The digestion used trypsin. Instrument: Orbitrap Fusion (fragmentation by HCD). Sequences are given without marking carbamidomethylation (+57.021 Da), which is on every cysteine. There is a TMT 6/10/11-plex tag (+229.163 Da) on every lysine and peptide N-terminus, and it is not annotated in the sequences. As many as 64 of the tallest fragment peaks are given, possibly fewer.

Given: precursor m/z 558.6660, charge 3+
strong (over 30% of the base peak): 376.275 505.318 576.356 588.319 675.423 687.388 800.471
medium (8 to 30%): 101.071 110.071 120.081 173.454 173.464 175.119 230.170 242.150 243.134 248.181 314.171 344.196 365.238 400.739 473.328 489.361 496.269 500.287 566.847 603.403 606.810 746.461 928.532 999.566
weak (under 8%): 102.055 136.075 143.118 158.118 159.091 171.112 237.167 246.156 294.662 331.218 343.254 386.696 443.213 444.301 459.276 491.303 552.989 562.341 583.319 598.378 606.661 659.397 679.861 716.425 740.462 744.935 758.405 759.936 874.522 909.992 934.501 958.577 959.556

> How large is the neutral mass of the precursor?
Computed: 1672.976 Da. Method: (m/z − 1.00728) × 3.

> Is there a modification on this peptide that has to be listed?
The answer is no.

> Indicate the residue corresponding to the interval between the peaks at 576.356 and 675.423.
The gap comes to 99.067. The residue that fits is valine (V), residue mass 99.068.

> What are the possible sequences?
#1 TQEVLQAVAEK 99%

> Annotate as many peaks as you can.
101.071  immonium Q
102.055  immonium E
143.118  internal-AV-CO
171.112  internal-AV
230.170  cleaved tag
242.150  internal-LQ
331.218  b1
376.275  y1
459.276  b2
505.318  y2
552.989  precursor-NH3^3
576.356  y3
588.319  b3
659.397  a4
675.423  y4
687.388  b4
746.461  y5
800.471  b5
874.522  y6
928.532  b6
999.566  b7

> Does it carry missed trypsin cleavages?
Zero.